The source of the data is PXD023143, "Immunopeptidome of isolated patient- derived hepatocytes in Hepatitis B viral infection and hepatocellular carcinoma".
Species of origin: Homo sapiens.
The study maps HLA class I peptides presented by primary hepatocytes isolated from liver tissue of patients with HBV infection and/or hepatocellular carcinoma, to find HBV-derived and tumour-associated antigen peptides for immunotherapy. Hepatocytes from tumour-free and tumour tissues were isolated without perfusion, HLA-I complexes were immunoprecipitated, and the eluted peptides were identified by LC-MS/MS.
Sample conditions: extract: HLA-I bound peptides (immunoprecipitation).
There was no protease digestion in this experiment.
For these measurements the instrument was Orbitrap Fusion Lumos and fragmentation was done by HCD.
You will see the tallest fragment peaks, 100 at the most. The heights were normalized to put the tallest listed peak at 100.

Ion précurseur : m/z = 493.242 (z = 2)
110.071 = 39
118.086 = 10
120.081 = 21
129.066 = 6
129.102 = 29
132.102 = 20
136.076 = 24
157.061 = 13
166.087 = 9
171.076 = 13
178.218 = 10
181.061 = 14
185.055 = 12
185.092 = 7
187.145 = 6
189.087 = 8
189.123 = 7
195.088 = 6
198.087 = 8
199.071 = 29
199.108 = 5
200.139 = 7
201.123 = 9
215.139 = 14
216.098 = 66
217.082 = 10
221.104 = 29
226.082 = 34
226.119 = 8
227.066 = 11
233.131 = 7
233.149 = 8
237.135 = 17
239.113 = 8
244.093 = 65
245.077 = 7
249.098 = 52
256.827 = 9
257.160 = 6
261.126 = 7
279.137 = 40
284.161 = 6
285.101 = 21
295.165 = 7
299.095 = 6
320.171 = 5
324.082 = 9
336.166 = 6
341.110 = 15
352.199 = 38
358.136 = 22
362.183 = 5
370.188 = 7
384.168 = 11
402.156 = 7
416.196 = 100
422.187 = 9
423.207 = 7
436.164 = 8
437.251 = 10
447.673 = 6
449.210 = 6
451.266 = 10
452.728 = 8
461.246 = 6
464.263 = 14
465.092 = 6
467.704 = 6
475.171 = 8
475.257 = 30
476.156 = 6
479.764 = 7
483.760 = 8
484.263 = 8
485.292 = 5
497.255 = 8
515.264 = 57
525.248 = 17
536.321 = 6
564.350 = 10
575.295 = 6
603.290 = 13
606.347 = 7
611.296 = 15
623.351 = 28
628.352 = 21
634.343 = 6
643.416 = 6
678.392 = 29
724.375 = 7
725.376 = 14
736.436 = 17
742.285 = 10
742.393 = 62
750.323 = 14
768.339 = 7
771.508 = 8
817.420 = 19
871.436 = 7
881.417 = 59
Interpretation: NENLVHM[+15.9949]I - 99%
PTMs: oxidation on M7
Chemical formula: C41H68N12O14S
Explained intensity: 44%
From protein: Pre-mRNA-splicing factor SPF27 (BCAS2, O75934)
Residues: 139-146
Organism: Homo sapiens
Observed mass: 984.469 Da
Identified fragments:
- 416.196: y3
- 216.098: a2
- 244.093: b2
- 742.393: y6
- 515.264: y4
- 279.137: y2
- 110.071: immonium H
- 352.199: y3-CH4SO
- 226.082: b2-H2O
- 678.392: y6-CH4SO
- 358.136: b3
- 628.352: y5
- 132.102: y1
- 341.110: b3-NH3
- 464.263: internal NLVH
- 215.139: y2-CH4SO
- 227.066: b2-NH3
- 384.168: internal VHM[+15.9949]
- 451.266: y4-CH4SO
- 564.350: y5-CH4SO
- 497.255: y4-H2O
- 871.436: y7
- 261.126: y2-H2O
- 461.246: precursor-CH4SO 2+